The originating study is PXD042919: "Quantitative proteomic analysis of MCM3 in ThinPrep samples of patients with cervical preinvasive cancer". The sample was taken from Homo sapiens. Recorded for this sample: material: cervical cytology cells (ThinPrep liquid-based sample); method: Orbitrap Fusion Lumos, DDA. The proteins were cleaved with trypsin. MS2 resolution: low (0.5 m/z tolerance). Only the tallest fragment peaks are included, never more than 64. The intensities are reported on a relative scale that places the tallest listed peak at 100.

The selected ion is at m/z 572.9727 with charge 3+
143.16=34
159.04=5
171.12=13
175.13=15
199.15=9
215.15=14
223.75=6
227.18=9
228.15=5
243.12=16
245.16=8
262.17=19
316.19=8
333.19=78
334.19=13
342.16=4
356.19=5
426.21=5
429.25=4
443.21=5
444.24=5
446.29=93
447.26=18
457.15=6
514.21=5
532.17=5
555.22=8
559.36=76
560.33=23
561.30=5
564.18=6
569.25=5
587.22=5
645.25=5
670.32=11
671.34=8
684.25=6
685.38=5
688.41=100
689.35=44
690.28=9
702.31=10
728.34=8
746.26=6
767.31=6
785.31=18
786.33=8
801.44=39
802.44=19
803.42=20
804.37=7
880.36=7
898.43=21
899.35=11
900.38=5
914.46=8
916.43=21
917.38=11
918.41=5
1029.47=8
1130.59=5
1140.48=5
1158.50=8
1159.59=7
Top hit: GLGTDE[+14.0157]DTLIEILASR
Certainty: leaning
Alternative assignments: GLGTDED[+14.0157]TLIEILASR, doubtful
The doubt is over which residue is modified.
Source protein: Annexin A1 (ANXA1, P04083)
Protein's organism: Homo sapiens
Observed mass: 1715.896 Da
Labelled peaks under the best match: a2 143.16 | b2 171.12 | y1 175.13 | y4++ 223.75 | b3 228.15 | y2-NH3 245.16 | y2 262.17 | y3-NH3 316.19 | y3 333.19 | b5-H2O 426.21 | y4-NH3 429.25 | b5 444.24 | y4 446.29 | y4 isotope 447.26 | y5 559.36 | y5 isotope 560.33 | b6-H2O 569.25 | b6 587.22 | y6-H2O 670.32 | b7-H2O 684.25 | y6 688.41 | y6 isotope 689.35 | b7 702.31 | b14++ 728.34 | b8-H2O 785.31 | b8-H2O isotope 786.33 | y7 801.44 | y7 isotope 802.44 | b8 803.42 | b8 isotope 804.37 | b9-H2O 898.43 | b9-H2O isotope 899.35 | y8 914.46 | b9 916.43 | b9 isotope 917.38 | b10 1029.47 | y10 1130.59 | b11 1158.50 | b11 isotope 1159.59